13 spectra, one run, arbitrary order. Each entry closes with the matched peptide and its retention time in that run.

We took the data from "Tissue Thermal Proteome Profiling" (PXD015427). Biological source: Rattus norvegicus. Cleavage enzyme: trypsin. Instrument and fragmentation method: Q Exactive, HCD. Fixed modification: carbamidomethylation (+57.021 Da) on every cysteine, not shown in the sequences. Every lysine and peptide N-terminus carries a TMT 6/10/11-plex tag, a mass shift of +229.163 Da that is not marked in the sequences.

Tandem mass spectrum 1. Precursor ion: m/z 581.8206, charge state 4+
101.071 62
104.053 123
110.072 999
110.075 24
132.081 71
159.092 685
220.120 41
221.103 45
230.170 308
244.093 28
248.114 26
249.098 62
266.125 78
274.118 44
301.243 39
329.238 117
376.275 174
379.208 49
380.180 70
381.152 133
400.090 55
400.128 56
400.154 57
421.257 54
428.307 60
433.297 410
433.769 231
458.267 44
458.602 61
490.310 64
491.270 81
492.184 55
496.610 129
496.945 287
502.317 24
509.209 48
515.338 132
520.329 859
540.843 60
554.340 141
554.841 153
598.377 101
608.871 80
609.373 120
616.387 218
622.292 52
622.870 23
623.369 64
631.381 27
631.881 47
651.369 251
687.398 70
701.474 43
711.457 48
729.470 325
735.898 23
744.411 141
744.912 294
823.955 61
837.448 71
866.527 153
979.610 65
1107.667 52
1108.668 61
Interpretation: VVSTLHIQHQDWMSGK
Confidence: 0.99
Peak labels: 101.071 is imm(Q), 104.053 is imm(M), 110.072 is imm(H), 159.092 is imm(W), 230.170 is tag ion, 244.093 is internal QD, 266.125 is internal QH, 301.243 is a1+, 329.238 is b1+, 376.275 is y1+, 379.208 is internal HIQ, 381.152 is internal HQD, 428.307 is b2+, 433.297 is y2+, 433.769 is b6++, 458.267 is b10+++, 458.602 is b10+++ iso1, 490.310 is b7++, 496.610 is b11+++, 502.317 is y3-H2O+, 509.209 is internal QHQD, 515.338 is b3+, 520.329 is y3+, 554.340 is b8++, 554.841 is b8++ iso1, 598.377 is b4-H2O+, 616.387 is b4+, 622.870 is b9++, 651.369 is y4+, 701.474 is a5+, 711.457 is b5-H2O+, 729.470 is b5+, 735.898 is b11-NH3++, 744.411 is b11++, 837.448 is y5+, 866.527 is b6+, 979.610 is b7+, 1107.667 is b8+, 1108.668 is b8+ iso1
Eluted at 44.2 min

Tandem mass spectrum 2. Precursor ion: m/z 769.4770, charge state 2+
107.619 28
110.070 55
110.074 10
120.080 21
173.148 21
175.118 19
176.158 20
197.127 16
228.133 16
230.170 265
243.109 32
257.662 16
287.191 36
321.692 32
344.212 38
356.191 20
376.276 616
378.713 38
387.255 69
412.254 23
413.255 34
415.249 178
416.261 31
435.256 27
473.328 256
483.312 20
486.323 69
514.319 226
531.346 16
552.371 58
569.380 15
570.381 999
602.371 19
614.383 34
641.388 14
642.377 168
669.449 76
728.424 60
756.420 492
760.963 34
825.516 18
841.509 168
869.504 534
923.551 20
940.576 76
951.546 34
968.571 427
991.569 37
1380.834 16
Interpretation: GGAVQNLVPPK
Confidence: 0.99
Peak labels: 197.127 is internal VP, 228.133 is internal VQ, 230.170 is tag ion, 243.109 is internal QN, 287.191 is b1+, 344.212 is b2+, 356.191 is internal QNL, 376.276 is y1+, 387.255 is a3+, 415.249 is b3+, 473.328 is y2+, 486.323 is a4+, 514.319 is b4+, 552.371 is y3-H2O+, 570.381 is y3+, 614.383 is a5+, 642.377 is b5+, 669.449 is y4+, 728.424 is a6+, 756.420 is b6+, 760.963 is precursor-NH3++, 841.509 is a7+, 869.504 is b7+, 940.576 is a8+, 951.546 is b8-NH3+, 968.571 is b8+
Eluted at 41.8 min

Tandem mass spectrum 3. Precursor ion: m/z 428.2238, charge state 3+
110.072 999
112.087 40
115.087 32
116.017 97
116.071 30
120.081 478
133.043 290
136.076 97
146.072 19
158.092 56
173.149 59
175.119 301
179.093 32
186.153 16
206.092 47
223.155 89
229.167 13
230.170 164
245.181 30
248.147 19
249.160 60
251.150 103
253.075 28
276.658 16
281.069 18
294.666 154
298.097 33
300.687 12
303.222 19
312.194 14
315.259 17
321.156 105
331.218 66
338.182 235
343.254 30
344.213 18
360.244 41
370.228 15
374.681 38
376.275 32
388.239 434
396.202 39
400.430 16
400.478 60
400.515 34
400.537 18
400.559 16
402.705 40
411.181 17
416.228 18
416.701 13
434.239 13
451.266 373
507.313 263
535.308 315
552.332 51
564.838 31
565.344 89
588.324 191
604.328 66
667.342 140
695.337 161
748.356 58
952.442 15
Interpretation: TGFCHLYR
Confidence: 0.99
Peak labels: 110.072 is imm(H), 112.087 is imm(R-NH3), 120.081 is imm(F), 133.043 is imm(C(cam)), 136.076 is imm(Y), 158.092 is y1-NH3+, 175.119 is y1+, 223.155 is internal HL-CO, 230.170 is tag ion, 251.150 is internal HL, 294.666 is y4++, 298.097 is internal CH, 303.222 is a1+, 321.156 is y2-NH3+, 331.218 is b1+, 338.182 is y2+, 360.244 is a2+, 370.228 is b2-H2O+, 374.681 is y5++, 388.239 is b2+, 411.181 is internal CHL, 416.701 is b5++, 434.239 is y3-NH3+, 451.266 is y3+, 507.313 is a3+, 535.308 is b3+, 588.324 is y4+, 667.342 is a4+, 695.337 is b4+, 748.356 is y5+, 952.442 is y7+
Eluted at 31.3 min

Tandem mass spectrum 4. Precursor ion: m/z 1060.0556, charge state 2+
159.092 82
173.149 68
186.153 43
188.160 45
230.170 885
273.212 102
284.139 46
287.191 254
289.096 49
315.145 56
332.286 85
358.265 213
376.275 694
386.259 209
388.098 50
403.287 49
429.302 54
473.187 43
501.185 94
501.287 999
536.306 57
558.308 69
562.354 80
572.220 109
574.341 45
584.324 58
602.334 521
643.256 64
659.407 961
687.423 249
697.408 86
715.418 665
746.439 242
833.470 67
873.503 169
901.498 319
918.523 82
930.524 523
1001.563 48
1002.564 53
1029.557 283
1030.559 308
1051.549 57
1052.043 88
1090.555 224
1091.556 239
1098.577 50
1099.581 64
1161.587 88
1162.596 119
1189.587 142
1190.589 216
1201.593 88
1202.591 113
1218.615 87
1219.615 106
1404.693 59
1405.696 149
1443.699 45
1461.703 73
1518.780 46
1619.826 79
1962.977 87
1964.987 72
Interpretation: GVDTLWQCPSSPWK
Confidence: 0.99
Peak labels: 159.092 is imm(W), 230.170 is tag ion, 284.139 is internal PW, 287.191 is b1+, 289.096 is internal QC, 315.145 is internal WQ, 358.265 is a2+, 376.275 is y1+, 386.259 is b2+, 501.287 is b3+, 562.354 is y2+, 574.341 is a4+, 584.324 is b4-H2O+, 602.334 is b4+, 659.407 is y3+, 687.423 is a5+, 697.408 is b5-H2O+, 715.418 is b5+, 746.439 is y4+, 833.470 is y5+, 873.503 is a6+, 901.498 is b6+, 930.524 is y6+, 1001.563 is a7+, 1002.564 is a7+ iso1, 1029.557 is b7+, 1030.559 is b7+ iso1, 1051.549 is precursor-NH3++, 1052.043 is precursor-NH3++ iso1, 1090.555 is y7+, 1091.556 is y7+ iso1, 1161.587 is a8+, 1162.596 is a8+ iso1, 1189.587 is b8+, 1201.593 is y8-NH3+, 1202.591 is y8-NH3+ iso1, 1218.615 is y8+, 1219.615 is y8+ iso1, 1404.693 is y9+
Eluted at 56.0 min

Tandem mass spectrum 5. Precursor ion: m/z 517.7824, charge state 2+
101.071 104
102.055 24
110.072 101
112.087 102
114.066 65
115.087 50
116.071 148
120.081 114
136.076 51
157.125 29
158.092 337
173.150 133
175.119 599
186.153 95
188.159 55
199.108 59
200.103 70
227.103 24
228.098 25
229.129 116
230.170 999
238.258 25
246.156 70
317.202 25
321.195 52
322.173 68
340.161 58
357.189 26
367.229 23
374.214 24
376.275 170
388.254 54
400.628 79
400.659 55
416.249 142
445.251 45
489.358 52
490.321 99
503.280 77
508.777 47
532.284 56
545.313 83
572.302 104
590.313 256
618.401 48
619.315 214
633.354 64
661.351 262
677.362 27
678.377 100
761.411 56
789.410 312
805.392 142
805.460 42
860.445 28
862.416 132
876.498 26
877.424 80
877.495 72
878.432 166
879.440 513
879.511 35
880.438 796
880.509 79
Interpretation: WSSAQAR
Confidence: 0.99
Peak labels: 101.071 is imm(Q), 112.087 is imm(R-NH3), 158.092 is y1-NH3+, 175.119 is y1+, 229.129 is y2-NH3+, 230.170 is tag ion, 246.156 is y2+, 357.189 is y3-NH3+, 374.214 is y3+, 388.254 is a1+, 416.249 is b1+, 445.251 is y4+, 503.280 is b2+, 508.777 is precursor-H2O++, 532.284 is y5+, 572.302 is b3-H2O+, 590.313 is b3+, 619.315 is y6+, 633.354 is a4+, 661.351 is b4+, 761.411 is a5+, 789.410 is b5+, 860.445 is b6+
Eluted at 23.5 min

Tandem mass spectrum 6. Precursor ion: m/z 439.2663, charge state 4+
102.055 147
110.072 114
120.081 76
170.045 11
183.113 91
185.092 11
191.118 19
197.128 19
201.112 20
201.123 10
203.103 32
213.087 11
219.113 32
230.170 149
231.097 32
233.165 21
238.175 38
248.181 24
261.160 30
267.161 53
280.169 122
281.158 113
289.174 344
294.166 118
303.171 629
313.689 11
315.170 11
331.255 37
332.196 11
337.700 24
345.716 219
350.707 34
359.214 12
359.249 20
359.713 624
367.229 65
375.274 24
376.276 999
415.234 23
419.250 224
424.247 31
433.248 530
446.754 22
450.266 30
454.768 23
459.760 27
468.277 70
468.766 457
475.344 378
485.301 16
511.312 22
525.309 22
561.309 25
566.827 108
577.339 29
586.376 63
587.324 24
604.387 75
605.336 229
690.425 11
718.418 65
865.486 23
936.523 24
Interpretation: HTHLFALTEVK
Confidence: 0.99
Peak labels: 102.055 is imm(E), 110.072 is imm(H), 120.081 is imm(F), 191.118 is internal FA-CO, 203.103 is internal TE-CO, 213.087 is internal TE-H2O, 219.113 is internal FA, 230.170 is tag ion, 231.097 is internal TE, 233.165 is internal LF-CO, 238.175 is y2++, 261.160 is internal LF, 294.166 is b3-H2O++, 303.171 is b3++, 332.196 is internal LFA, 350.707 is b4-H2O++, 359.249 is y1-NH3+, 359.713 is b4++, 367.229 is b1+, 376.276 is y1+, 424.247 is b5-H2O++, 433.248 is b5++, 450.266 is b2-H2O+, 459.760 is b6-H2O++, 468.277 is b2+, 468.766 is b6++, 475.344 is y2+, 525.309 is b7++, 566.827 is b8-H2O++, 577.339 is a3+, 586.376 is y3-H2O+, 587.324 is b3-H2O+, 604.387 is y3+, 605.336 is b3+, 690.425 is a4+, 718.418 is b4+, 865.486 is b5+, 936.523 is b6+
Eluted at 43.2 min

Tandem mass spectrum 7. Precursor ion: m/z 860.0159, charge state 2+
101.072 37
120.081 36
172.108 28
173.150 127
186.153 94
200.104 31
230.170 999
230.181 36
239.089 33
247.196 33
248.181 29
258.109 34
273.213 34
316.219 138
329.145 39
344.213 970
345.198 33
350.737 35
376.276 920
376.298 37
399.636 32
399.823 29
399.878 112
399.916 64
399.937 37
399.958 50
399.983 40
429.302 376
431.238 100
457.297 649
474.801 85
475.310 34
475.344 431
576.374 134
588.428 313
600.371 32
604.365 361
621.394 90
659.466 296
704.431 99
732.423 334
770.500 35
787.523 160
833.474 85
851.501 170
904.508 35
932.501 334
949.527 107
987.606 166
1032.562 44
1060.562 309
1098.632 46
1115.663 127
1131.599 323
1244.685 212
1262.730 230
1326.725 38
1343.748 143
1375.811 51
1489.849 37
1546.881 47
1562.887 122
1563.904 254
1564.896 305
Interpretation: NIFQEAQALVK
Confidence: 0.99
Peak labels: 101.072 is imm(Q), 120.081 is imm(F), 172.108 is internal AQ-CO, 200.104 is internal AQ, 230.170 is tag ion, 258.109 is internal QE, 316.219 is a1+, 329.145 is internal QEA, 344.213 is b1+, 376.276 is y1+, 429.302 is a2+, 457.297 is b2+, 475.344 is y2+, 576.374 is a3+, 588.428 is y3+, 604.365 is b3+, 659.466 is y4+, 704.431 is a4+, 732.423 is b4+, 770.500 is y5-NH3+, 787.523 is y5+, 851.501 is precursor-NH3++, 904.508 is a6+, 932.501 is b6+, 987.606 is y7+, 1032.562 is a7+, 1060.562 is b7+, 1098.632 is y8-NH3+, 1115.663 is y8+, 1131.599 is b8+, 1244.685 is b9+, 1262.730 is y9+, 1326.725 is b10-NH3+, 1343.748 is b10+, 1375.811 is y10+
Eluted at 57.7 min

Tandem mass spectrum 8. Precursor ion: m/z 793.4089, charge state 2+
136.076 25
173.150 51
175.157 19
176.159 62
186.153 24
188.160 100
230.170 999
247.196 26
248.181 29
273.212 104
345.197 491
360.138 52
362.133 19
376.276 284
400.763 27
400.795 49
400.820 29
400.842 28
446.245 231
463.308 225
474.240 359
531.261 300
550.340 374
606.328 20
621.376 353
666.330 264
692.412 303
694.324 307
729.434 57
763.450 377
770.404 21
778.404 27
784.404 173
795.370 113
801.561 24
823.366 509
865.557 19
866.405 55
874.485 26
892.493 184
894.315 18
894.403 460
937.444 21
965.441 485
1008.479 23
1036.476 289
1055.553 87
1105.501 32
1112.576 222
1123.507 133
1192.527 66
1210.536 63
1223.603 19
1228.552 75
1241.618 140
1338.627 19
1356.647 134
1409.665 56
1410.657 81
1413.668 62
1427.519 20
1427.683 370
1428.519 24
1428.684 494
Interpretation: DEGYEAAASSK
Confidence: 0.99
Peak labels: 136.076 is imm(Y), 230.170 is tag ion, 345.197 is b1+, 376.276 is y1+, 446.245 is a2+, 463.308 is y2+, 474.240 is b2+, 531.261 is b3+, 550.340 is y3+, 621.376 is y4+, 666.330 is a4+, 692.412 is y5+, 694.324 is b4+, 763.450 is y6+, 784.404 is precursor-H2O++, 795.370 is a5+, 823.366 is b5+, 866.405 is a6+, 874.485 is y7-H2O+, 892.493 is y7+, 894.403 is b6+, 937.444 is a7+, 965.441 is b7+, 1008.479 is a8+, 1036.476 is b8+, 1055.553 is y8+, 1105.501 is b9-H2O+, 1112.576 is y9+, 1123.507 is b9+, 1192.527 is b10-H2O+, 1210.536 is b10+, 1223.603 is y10-H2O+, 1241.618 is y10+
Eluted at 26.5 min

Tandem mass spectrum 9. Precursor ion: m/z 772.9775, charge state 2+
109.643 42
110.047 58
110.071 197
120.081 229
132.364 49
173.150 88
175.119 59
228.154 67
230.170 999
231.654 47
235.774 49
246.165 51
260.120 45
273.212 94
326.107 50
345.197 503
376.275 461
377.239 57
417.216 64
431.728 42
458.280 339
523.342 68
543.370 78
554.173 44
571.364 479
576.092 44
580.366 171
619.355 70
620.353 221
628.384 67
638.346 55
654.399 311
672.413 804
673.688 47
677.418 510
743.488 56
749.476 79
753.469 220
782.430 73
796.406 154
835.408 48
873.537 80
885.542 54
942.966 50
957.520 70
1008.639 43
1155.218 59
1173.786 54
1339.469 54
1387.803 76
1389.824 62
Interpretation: DLLTVPPGFK
Confidence: 0.99
Peak labels: 120.081 is imm(F), 230.170 is tag ion, 345.197 is b1+, 376.275 is y1+, 458.280 is b2+, 523.342 is y2+, 543.370 is a3+, 571.364 is b3+, 580.366 is y3+, 654.399 is b4-H2O+, 672.413 is b4+, 677.418 is y4+, 753.469 is b5-H2O+, 873.537 is y6+
Eluted at 58.2 min

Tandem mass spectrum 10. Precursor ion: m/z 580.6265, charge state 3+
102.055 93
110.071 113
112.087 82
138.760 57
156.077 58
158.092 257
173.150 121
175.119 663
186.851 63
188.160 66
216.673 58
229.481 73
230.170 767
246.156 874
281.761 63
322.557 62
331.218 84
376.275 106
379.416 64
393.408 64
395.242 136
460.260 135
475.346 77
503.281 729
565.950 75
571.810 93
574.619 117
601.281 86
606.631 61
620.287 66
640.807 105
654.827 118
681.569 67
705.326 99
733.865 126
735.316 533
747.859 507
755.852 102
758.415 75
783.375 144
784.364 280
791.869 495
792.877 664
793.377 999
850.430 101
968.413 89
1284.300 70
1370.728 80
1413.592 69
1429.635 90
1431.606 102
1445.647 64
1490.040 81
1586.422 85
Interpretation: TECDSEKGEAR
Confidence: 0.99
Peak labels: 102.055 is imm(E), 112.087 is imm(R-NH3), 158.092 is y1-NH3+, 175.119 is y1+, 230.170 is tag ion, 246.156 is y2+, 331.218 is b1+, 395.242 is y5++, 460.260 is b2+, 503.281 is y7++, 574.619 is precursor-H2O+++, 620.287 is b3+, 640.807 is y9++, 654.827 is b7++, 705.326 is y10++, 735.316 is b4+, 747.859 is b9++, 783.375 is b10++
Eluted at 15.6 min

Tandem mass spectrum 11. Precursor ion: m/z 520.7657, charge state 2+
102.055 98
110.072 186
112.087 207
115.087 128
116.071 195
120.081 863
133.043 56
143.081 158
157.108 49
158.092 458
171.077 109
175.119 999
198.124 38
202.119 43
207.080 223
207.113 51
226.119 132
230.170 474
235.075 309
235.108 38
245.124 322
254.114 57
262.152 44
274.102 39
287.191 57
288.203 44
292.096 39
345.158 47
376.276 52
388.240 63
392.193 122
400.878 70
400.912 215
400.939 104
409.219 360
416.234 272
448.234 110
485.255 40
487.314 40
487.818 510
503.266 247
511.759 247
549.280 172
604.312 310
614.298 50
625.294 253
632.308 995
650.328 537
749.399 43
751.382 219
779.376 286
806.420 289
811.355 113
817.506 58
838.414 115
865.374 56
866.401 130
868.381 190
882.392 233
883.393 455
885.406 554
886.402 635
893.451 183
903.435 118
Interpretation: GESEFSR
Confidence: 0.99
Peak labels: 102.055 is imm(E), 112.087 is imm(R-NH3), 120.081 is imm(F), 157.108 is y1-H2O+, 158.092 is y1-NH3+, 175.119 is y1+, 207.113 is internal FS-CO, 230.170 is tag ion, 235.108 is internal FS, 245.124 is y2-NH3+, 262.152 is y2+, 287.191 is b1+, 388.240 is a2+, 392.193 is y3-NH3+, 409.219 is y3+, 416.234 is b2+, 485.255 is b3-H2O+, 503.266 is b3+, 511.759 is precursor-H2O++, 604.312 is a4+, 614.298 is b4-H2O+, 625.294 is y5+, 632.308 is b4+, 751.382 is a5+, 779.376 is b5+, 838.414 is a6+, 866.401 is b6+
Eluted at 20.3 min

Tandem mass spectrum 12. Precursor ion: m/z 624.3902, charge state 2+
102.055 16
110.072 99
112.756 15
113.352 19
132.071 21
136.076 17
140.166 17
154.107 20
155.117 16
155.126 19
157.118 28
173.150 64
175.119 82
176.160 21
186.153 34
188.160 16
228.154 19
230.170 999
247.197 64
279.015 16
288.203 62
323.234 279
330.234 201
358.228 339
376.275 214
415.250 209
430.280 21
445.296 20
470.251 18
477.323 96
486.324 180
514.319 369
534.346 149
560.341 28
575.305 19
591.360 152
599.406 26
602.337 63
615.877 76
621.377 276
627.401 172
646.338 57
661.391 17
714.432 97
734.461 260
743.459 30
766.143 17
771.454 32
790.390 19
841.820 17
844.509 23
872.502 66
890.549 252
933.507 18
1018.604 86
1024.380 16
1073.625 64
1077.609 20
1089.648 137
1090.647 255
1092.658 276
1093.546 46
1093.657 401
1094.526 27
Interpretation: QGVLSGTK
Confidence: 0.99
Peak labels: 230.170 is tag ion, 330.234 is a1+, 358.228 is b1+, 376.275 is y1+, 415.250 is b2+, 477.323 is y2+, 486.324 is a3+, 514.319 is b3+, 534.346 is y3+, 599.406 is a4+, 615.877 is precursor-NH3++, 621.377 is y4+, 627.401 is b4+, 714.432 is b5+, 734.461 is y5+, 743.459 is a6+, 771.454 is b6+, 844.509 is a7+, 872.502 is b7+, 890.549 is y7+
Eluted at 32.2 min

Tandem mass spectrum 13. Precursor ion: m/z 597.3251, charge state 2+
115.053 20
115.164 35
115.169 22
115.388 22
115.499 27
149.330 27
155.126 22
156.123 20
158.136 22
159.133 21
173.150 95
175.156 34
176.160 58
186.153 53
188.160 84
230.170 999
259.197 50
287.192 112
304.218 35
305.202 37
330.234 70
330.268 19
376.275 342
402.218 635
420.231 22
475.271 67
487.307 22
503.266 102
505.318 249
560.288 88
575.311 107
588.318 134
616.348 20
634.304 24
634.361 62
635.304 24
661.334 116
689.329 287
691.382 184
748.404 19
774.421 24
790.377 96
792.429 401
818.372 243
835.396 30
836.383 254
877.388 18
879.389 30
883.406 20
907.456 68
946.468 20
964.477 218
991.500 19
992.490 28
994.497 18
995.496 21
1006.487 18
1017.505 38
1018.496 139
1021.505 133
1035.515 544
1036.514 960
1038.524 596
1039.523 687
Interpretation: GDTGEEK
Confidence: 0.99
Peak labels: 230.170 is tag ion, 259.197 is a1+, 287.192 is b1+, 376.275 is y1+, 402.218 is b2+, 475.271 is a3+, 487.307 is y2-H2O+, 503.266 is b3+, 505.318 is y2+, 560.288 is b4+, 588.318 is precursor-H2O++, 616.348 is y3-H2O+, 634.361 is y3+, 661.334 is a5+, 689.329 is b5+, 691.382 is y4+, 774.421 is y5-H2O+, 790.377 is a6+, 792.429 is y5+, 818.372 is b6+, 907.456 is y6+
Eluted at 17.4 min